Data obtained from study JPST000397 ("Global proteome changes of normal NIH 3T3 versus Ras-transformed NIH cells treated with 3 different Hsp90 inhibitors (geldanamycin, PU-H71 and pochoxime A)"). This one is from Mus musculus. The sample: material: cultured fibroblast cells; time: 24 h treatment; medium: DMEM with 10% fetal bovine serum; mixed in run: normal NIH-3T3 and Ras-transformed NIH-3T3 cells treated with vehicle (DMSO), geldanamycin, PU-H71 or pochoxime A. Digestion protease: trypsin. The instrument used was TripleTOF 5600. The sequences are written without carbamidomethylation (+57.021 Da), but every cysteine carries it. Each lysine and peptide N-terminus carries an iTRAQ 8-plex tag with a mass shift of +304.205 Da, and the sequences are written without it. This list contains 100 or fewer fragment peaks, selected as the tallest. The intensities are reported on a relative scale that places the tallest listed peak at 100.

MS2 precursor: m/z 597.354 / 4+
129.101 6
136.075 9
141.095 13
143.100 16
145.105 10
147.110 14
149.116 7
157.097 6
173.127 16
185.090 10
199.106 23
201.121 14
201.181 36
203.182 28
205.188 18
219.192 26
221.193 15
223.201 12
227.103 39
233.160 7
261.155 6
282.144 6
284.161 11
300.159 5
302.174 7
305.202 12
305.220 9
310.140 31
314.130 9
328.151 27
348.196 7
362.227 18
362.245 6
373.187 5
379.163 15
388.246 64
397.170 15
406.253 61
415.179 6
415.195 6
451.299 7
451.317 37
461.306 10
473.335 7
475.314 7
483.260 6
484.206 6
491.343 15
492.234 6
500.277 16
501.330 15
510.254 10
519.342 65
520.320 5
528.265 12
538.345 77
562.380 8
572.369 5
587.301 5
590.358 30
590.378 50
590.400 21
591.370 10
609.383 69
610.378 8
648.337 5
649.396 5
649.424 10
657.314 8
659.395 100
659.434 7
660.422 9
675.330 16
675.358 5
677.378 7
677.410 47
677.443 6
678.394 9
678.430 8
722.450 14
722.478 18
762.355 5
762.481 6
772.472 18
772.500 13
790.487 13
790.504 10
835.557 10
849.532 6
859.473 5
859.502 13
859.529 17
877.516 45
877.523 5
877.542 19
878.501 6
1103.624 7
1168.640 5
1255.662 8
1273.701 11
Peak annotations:
451.317 → y1 +K
538.345 → y2 +S
609.383 → y3 +A
305.202 → y3++
722.478 → y4 +I
835.557 → y5 +I
406.253 → b1 +T
519.342 → b2 +L
590.378 → b3 +A
677.410 → b4 +S
790.504 → b5 +L
877.523 → b6 +S
1103.624 → b8 +PE
591.370 → y3-H2O
501.330 → b2-H2O
572.369 → b3-H2O
659.395 → b4-H2O
772.500 → b5-H2O
859.529 → b6-H2O
1273.701 → b10-H2O
491.343 → a2
562.380 → a3
849.532 → a6
310.140 → PET-H2O internal
314.130 → SPE internal
328.151 → PET internal
415.179 → SPET internal
528.265 → PETSL internal
675.330 → PETSLF internal
Sequence: TLASLSPETSLFIIASK, almost certain
Modified residues: only the fixed ones
Formula: C95[13C]14H184N24[15N]2O32
Share of listed intensity explained: 47%
Precursor neutral mass: 2385.387 Da